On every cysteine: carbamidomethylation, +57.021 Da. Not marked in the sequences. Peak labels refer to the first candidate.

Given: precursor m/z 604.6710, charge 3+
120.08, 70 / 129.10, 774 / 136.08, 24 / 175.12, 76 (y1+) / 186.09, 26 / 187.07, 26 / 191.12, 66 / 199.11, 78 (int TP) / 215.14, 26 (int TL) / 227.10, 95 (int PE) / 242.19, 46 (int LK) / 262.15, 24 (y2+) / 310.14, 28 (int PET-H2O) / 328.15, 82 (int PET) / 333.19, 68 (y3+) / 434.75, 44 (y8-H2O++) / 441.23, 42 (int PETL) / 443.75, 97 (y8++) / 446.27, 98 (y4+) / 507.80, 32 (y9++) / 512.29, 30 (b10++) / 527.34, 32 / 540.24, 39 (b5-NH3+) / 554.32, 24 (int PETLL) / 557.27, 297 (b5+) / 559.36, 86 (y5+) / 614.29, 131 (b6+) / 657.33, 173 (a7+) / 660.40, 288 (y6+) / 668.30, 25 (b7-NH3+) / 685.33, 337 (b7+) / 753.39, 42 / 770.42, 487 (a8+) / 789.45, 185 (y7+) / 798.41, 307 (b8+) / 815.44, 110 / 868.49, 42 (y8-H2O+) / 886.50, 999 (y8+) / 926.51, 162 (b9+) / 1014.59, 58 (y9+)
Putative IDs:
- RTPSDGALKPETLLASR | confident
Elemental formula: C77H134N24O26; Theoretical neutral mass: 1810.9901 Da; Precursor mass error: +0.6 ppm; Bond coverage: 12 of 16; Order not shown by the fragments: R1-D5

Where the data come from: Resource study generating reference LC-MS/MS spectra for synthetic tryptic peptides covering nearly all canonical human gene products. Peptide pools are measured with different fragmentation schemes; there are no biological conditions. Conditions of this sample: run type: standard. Fragmentation type: HCD. Sample: chemically synthesised peptides.